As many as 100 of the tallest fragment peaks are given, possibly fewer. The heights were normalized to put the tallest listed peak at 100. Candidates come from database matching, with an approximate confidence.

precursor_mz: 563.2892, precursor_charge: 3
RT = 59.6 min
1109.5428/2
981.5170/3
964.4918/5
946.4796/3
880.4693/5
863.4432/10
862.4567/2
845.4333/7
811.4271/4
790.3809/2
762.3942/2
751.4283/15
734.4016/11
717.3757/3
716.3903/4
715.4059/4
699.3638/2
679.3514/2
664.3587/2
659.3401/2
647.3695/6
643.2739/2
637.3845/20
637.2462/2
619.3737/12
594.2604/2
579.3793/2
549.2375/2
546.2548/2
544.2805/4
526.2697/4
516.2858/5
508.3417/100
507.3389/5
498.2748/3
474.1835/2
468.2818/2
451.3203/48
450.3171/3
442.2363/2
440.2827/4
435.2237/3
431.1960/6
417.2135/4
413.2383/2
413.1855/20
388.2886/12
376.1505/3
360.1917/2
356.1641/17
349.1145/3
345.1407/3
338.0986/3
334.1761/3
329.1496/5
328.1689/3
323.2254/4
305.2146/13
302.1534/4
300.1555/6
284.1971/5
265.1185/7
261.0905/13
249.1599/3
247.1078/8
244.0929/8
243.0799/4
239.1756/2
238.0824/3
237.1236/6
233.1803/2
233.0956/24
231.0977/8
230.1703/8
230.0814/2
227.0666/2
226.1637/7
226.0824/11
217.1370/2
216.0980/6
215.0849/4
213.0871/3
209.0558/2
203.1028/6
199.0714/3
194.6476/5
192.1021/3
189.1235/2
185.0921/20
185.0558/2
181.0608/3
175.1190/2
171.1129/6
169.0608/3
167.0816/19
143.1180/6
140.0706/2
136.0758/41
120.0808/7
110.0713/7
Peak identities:
mz,ion
451.32,y1 +K[TMTpro]
226.16,y1^2
508.34,y2 +G
637.38,y3 +E
751.43,y4 +N
880.47,y5 +E
981.52,y6 +T
261.09,b2 +EM
431.20,b4 +LG
544.28,b5 +L
619.37,y3-18
734.40,y4-17
862.46,y5-18
863.44,y5-17
964.49,y6-17
243.08,b2-18
356.16,b3-18
413.19,b4-18
526.27,b5-18
790.38,b7-18
233.10,a2
516.29,a5
143.12,internal-LG-28
171.11,internal-LG
203.10,internal-TE-28
213.09,internal-TE-18
216.10,internal-EN-28
226.08,internal-EN-18
231.10,internal-TE
237.12,internal-YT-28
244.09,internal-EN
247.11,internal-YT-18
265.12,internal-YT
284.20,internal-LGL
302.15,internal-MLG
334.18,internal-GLY
345.14,internal-TEN
435.22,internal-GLYT
474.18,internal-TENE
136.08,immonium Y
305.21,cleaved tag
Possible sequences: {"EMLGLYTENEGK[TMTpro]": "99%"}
Mods: a TMTpro tag on K12
Elemental formula: C67[13C]7H119N15[15N]2O25S
Precursor mass error: -0.1 ppm
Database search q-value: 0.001
Precursor neutral mass: 1686.846 Da
Order not fixed by the main ion series: E1-M2, L3-G4

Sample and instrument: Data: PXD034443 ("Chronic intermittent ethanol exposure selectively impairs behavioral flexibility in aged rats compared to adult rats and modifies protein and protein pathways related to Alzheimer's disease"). Sample: Rattus norvegicus. The sample: material: hippocampus; time: young adult (8 weeks old at start); tmt mix: ethanol gavage and water gavage rats; fraction: 13. Digestion of the proteins employed trypsin. MS used: Q Exactive HF.